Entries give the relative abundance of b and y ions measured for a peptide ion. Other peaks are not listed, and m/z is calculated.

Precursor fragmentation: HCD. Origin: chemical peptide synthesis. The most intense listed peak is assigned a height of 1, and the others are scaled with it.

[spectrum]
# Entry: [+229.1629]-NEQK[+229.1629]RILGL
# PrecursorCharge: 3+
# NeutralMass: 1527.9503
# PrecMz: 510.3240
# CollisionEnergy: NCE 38
m/z	Intensität	Zuordnung
132.102	0.500	y1
189.123	0.882	y2
302.207	0.206	y3
344.213	0.647	b1
464.829	0.147	y6++
479.790	1.000	b4++
528.858	0.735	y7++
557.840	0.088	b5++
571.393	0.147	y5
593.379	0.559	y8++
601.314	0.118	b3
699.435	0.059	b8++

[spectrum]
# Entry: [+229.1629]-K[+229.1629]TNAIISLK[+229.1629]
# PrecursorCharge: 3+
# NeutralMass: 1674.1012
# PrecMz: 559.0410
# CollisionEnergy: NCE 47
m/z	Intensität	Zuordnung
294.218	0.070	b1++
344.742	0.116	b2++
345.242	0.023	y4++
376.276	0.512	y1
401.763	1.000	b3++
437.282	0.698	b4++
489.360	0.198	y2
493.824	0.326	b5++
494.324	0.093	y7++
550.366	0.081	b6++
576.392	0.523	y3
587.428	0.093	b1
593.882	0.058	b7++
689.476	0.291	y4
802.519	0.209	b3
873.556	0.151	b4
986.640	0.058	b5
987.640	0.047	y7
1099.724	0.023	b6

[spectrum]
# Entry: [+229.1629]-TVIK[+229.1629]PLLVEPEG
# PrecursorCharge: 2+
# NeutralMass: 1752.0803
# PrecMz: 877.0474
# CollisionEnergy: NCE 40
m/z	Intensität	Zuordnung
205.082	0.090	y2
302.135	0.480	y3
331.218	0.310	b1
430.286	0.400	b2
543.370	0.340	b3
555.886	1.000	b6++
612.428	0.720	b7++
661.962	0.210	b8++
726.484	0.140	b9++
900.628	0.200	b4
997.681	0.020	b5
1110.765	0.070	b6
1223.849	0.050	b7
1322.918	0.020	b8
1451.960	0.010	b9

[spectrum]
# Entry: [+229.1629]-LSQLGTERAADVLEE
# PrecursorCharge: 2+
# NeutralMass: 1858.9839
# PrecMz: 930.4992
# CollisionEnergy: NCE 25
m/z	Intensität	Zuordnung
277.103	0.030	y2
343.254	0.180	b1
390.187	0.040	y3
430.286	0.050	b2
489.255	0.020	y4
557.825	0.040	b8++
558.345	0.080	b3
593.343	0.020	b9++
628.862	0.080	b10++
671.429	0.080	b4
686.375	1.000	b11++
728.450	0.070	b5
735.909	0.220	b12++
792.451	0.420	b13++
829.498	0.010	b6
856.973	0.780	b14++
902.458	0.080	y8
958.541	0.070	b7
1189.570	0.040	y11
1302.654	0.020	y12
1517.744	0.020	y14

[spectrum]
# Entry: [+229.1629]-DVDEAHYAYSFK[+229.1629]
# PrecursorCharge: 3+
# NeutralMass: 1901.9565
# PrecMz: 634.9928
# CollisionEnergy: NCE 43
m/z	Intensität	Zuordnung
345.197	0.230	b1
376.276	0.460	y1
444.266	0.130	b2
448.719	0.280	b6++
523.344	0.210	y2
530.251	0.040	b7++
559.292	0.780	b3
565.769	0.020	b8++
610.376	0.330	y3
688.335	0.980	b4
759.372	1.000	b5
773.440	0.170	y4
844.477	0.160	y5
896.431	0.050	b6
1007.540	0.060	y6

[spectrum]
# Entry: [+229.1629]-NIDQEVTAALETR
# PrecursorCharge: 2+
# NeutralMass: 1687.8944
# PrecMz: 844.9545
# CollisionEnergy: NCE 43
m/z	Intensität	Zuordnung
175.119	0.530	y1
276.167	0.900	y2
344.213	1.000	b1
405.209	0.040	y3
457.297	0.220	b2
518.293	0.050	y4
572.324	0.860	b3
589.330	0.120	y5
660.367	0.090	y6
700.383	0.320	b4
761.415	0.090	y7
829.425	0.680	b5
860.484	0.190	y8
928.494	0.170	b6
989.526	0.100	y9
1029.541	0.120	b7
1100.578	0.190	b8
1117.585	0.320	y10
1171.616	0.100	b9
1232.612	0.070	y11

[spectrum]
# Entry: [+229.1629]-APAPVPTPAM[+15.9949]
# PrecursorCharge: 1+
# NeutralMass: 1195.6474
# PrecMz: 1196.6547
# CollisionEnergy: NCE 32
m/z	Intensität	Zuordnung
166.053	0.030	y1
237.090	0.020	y2
301.207	0.340	b1
334.143	0.370	y3
398.260	0.070	b2
435.191	0.030	y4
469.297	0.480	b3
532.244	0.360	y5
566.350	0.110	b4
631.312	0.010	y6
665.418	1.000	b5
728.365	0.100	y7
762.471	0.020	b6
799.402	0.010	y8
863.519	0.230	b7
896.455	0.100	y9
1031.609	0.050	b9

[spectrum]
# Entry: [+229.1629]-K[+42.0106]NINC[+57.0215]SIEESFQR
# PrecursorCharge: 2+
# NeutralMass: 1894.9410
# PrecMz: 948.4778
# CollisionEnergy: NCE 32
m/z	Intensität	Zuordnung
175.119	0.650	y1
400.276	1.000	b1
450.246	0.120	y3
514.319	0.830	b2
537.278	0.680	y4
627.403	0.390	b3
666.321	0.420	y5
741.446	0.330	b4
795.363	0.170	y6
901.476	0.130	b5
988.508	0.340	b6
995.479	0.150	y8
1101.592	0.230	b7
1155.510	0.350	y9
1230.635	0.260	b8
1269.553	0.330	y10
1359.678	0.130	b9
1382.637	0.170	y11
1496.680	0.340	y12

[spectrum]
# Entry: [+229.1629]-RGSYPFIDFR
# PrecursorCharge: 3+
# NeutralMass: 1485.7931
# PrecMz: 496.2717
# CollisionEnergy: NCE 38
m/z	Intensität	Zuordnung
175.119	0.140	y1
193.639	0.020	b1++
222.150	0.020	b2++
265.666	0.060	b3++
322.187	1.000	y2
347.198	0.080	b4++
386.271	0.010	b1
395.724	0.190	b5++
397.713	0.020	y6++
437.214	0.040	y3
469.258	0.150	b6++
525.800	0.040	b7++
530.325	0.020	b3
550.298	0.050	y4
583.314	0.250	b8++
693.388	0.050	b4
697.367	0.060	y5
794.420	0.050	y6
937.509	0.030	b6